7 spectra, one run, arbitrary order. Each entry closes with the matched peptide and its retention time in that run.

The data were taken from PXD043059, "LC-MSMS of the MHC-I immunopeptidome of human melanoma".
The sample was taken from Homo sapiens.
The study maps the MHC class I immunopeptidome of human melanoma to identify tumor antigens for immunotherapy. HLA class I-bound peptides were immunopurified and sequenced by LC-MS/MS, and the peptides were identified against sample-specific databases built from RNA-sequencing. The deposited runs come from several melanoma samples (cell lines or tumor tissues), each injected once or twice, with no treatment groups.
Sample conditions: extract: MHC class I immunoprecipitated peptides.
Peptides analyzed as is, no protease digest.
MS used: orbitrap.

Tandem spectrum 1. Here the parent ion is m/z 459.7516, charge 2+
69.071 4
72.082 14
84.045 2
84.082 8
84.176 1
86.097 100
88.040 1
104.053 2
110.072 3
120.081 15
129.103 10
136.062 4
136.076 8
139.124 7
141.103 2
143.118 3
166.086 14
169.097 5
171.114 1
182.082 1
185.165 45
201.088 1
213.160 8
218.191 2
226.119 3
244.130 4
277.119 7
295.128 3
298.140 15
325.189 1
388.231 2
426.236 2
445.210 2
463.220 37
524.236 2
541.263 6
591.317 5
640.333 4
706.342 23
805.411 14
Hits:
1) IVDKPAEF - 99%
Explained peaks: 72.082 immonium V | 84.045 immonium E-H2O | 84.082 immonium K-NH3 | 86.097 immonium L/I | 88.040 immonium D | 120.081 immonium F | 141.103 int PA-CO | 166.086 y(1) | 169.097 int PA | 185.165 a(2) | 201.088 int AE | 213.160 b(2) | 244.130 int DK | 277.119 y(2)-H2O | 295.128 y(2) | 298.140 int PAE | 426.236 int KPAE | 445.210 y(4)-H2O | 463.220 y(4) | 591.317 y(5) | 706.342 y(6) | 805.411 y(7)
Elution time: 50.8 minutes

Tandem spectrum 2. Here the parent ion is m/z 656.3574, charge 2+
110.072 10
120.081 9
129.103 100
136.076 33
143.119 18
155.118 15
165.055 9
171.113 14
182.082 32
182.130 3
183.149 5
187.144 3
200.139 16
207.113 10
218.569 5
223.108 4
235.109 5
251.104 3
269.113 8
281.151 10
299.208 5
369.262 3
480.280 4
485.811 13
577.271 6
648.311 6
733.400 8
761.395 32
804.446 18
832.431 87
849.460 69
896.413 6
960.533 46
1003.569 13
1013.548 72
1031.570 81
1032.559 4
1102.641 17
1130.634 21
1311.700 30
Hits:
1) AYARDALAKAVY - 99%
Explained peaks: 136.076 immonium Y | 143.119 int AV-CO | 171.113 int AV | 182.082 y(1) | 200.139 int AK | 207.113 a(2) | 235.109 b(2) | 281.151 y(2) | 299.208 int KAV | 480.280 y(4) | 577.271 b(5) | 648.311 b(6) | 733.400 a(7) | 761.395 b(7) | 832.431 b(8) | 960.533 b(9) | 1003.569 a(10) | 1013.548 b(10)-H2O | 1031.570 b(10) | 1102.641 a(11) | 1130.634 b(11) | 1311.700 prec
Elution time: 53.4 minutes

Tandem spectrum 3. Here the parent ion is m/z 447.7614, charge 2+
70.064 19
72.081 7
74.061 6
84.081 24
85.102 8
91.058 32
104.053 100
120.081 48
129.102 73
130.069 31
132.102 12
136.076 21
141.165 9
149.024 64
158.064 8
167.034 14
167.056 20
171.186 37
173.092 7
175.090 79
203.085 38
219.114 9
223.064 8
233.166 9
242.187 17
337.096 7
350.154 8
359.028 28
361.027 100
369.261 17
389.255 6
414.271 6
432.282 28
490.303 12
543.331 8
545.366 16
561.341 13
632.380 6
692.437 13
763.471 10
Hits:
1) MAFLKTAL - 99%
Explained peaks: 74.061 immonium T | 84.081 immonium K-NH3 | 104.053 immonium M | 120.081 immonium F | 132.102 y(1) | 175.090 a(2) | 203.085 b(2) | 350.154 b(3) | 389.255 int FLK | 414.271 y(4)-H2O | 432.282 y(4) | 490.303 int FLKT | 545.366 y(5) | 692.437 y(6) | 763.471 y(7)
Elution time: 78.5 minutes

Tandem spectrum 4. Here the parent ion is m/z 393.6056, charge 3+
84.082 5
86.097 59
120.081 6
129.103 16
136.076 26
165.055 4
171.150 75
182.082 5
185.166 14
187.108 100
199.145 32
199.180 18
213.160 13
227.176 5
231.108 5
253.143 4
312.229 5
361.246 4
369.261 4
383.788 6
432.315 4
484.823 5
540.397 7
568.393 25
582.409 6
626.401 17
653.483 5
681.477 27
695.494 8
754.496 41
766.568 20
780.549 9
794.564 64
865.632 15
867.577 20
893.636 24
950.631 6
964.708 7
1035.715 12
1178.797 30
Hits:
1) VVLLKARLVPA - 99%
Explained peaks: 84.082 immonium K-NH3 | 86.097 immonium L/I | 171.150 a(2) | 185.166 int VL-CO | 187.108 y(2) | 199.145 b(2) | 199.180 int LL-CO | 213.160 int VL | 227.176 int LL | 312.229 b(3) | 369.261 int RLV | 626.401 y(6) | 754.496 y(7) | 780.549 b(7) | 865.632 a(8) | 867.577 y(8) | 893.636 b(8) | 1178.797 prec
Elution time: 69.3 minutes

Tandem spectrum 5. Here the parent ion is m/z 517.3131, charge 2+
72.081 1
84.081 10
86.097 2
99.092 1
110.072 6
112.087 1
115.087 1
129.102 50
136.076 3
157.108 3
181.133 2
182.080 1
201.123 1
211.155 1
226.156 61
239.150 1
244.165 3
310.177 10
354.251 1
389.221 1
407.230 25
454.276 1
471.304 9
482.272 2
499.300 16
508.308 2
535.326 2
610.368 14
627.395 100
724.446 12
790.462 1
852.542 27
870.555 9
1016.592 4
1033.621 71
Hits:
1) RVSGVKPKY - 99%
Explained peaks: 72.081 immonium V | 84.081 immonium K-NH3 | 112.087 immonium R-NH3 | 136.076 immonium Y | 182.080 y(1) | 226.156 int KP | 239.150 b(2)-NH3 | 310.177 y(2) | 354.251 int KPK | 389.221 y(3)-H2O | 407.230 y(3) | 471.304 a(5) | 482.272 b(5)-NH3 | 499.300 b(5) | 508.308 prec-H2O 2+ | 535.326 y(4) | 610.368 b(6)-NH3 | 627.395 b(6) | 724.446 b(7) | 852.542 b(8) | 1033.621 prec
Elution time: 21.7 minutes

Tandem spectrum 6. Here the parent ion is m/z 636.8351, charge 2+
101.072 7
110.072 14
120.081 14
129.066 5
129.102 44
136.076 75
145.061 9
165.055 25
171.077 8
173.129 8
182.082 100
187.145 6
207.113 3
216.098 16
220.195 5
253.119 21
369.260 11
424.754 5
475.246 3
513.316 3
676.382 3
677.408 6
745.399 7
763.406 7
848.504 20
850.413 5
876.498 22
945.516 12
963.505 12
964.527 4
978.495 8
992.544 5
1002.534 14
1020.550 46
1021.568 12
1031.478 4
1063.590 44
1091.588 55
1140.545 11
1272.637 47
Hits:
1) KIRDYSLSGAY - 99%
Explained peaks: 101.072 int GA-CO | 129.066 int GA | 136.076 immonium Y | 145.061 int SG | 182.082 y(1) | 216.098 int SGA | 253.119 y(2) | 513.316 b(4) | 676.382 b(5) | 745.399 b(6)-H2O | 763.406 b(6) | 848.504 a(7) | 876.498 b(7) | 945.516 b(8)-H2O | 1002.534 b(9)-H2O | 1020.550 b(9) | 1031.478 y(9) | 1063.590 a(10) | 1091.588 b(10)
Elution time: 50.6 minutes

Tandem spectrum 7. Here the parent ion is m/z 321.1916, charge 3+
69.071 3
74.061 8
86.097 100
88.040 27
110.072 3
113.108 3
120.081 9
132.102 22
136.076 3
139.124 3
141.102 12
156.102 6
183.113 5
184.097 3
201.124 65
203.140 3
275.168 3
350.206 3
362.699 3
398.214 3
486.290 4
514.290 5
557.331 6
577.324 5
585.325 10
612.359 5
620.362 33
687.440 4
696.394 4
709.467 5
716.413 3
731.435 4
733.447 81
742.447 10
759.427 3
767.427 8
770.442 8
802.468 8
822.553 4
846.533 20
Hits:
1) DLARRFAL - 98%
Explained peaks: 86.097 immonium L/I | 88.040 a(1) | 120.081 immonium F | 132.102 y(1) | 201.124 a(2) | 203.140 y(2) | 350.206 y(3) | 612.359 b(5) | 731.435 a(6) | 733.447 y(6) | 759.427 b(6) | 846.533 y(7)
Elution time: 64.2 minutes